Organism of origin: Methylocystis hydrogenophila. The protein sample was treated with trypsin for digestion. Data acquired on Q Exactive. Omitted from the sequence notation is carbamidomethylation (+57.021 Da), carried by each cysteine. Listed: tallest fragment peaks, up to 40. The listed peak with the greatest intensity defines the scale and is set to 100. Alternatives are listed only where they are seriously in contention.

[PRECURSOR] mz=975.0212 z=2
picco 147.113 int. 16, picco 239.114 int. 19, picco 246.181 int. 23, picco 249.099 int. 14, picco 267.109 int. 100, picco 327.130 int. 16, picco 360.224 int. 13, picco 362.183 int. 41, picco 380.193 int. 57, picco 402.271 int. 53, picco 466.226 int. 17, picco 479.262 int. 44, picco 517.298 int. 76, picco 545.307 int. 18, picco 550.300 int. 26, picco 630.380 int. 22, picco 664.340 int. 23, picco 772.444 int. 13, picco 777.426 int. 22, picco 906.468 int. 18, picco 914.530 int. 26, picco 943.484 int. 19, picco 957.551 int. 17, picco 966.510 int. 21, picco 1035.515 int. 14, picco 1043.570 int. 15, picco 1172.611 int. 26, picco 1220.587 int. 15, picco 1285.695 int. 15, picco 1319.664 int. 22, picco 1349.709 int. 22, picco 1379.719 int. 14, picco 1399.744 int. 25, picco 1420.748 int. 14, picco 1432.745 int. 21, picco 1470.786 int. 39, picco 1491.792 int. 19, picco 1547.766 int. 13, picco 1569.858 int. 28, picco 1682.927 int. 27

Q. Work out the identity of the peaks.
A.
y1 +K: 147.11
y2 +V: 246.18
y4 +GV: 402.27
y5 +D: 517.30
y6 +I: 630.38
y9 +GQV: 914.53
y10 +E: 1043.57
y11 +E: 1172.61
y12 +L: 1285.70
y13 +N: 1399.74
y14 +A: 1470.79
y15 +V: 1569.86
y16 +I: 1682.93
b2 +HE: 267.11
b3 +I: 380.19
b4 +V: 479.26
b5 +A: 550.30
b6 +N: 664.34
b7 +L: 777.43
b8 +E: 906.47
b9 +E: 1035.52
b11 +GQ: 1220.59
b12 +V: 1319.66
b13 +I: 1432.75
b14 +D: 1547.77
b2-H2O: 249.10
b3-H2O: 362.18
a2: 239.11
precursor-NH3^2+: 966.51

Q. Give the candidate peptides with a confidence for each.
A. HEIVANLEEGQVIDGVVK (high)

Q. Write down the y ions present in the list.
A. y1, y2, y4, y5, y6, y9, y10, y11, y12, y13, y14, y15 and y16.

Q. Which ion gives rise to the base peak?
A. The peak at m/z 267.109 is b2: the first 2 residues (HE), charge 1+.

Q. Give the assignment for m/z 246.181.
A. At m/z 246.181: y2, corresponding to the last 2 residues (VK), charge 1+.

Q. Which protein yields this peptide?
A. 30S ribosomal protein S1 (rpsA, A0A9W6GWW2, Methylocystis echinoides), residues 192 to 209; the same sequence is also encoded elsewhere (other genes: 2).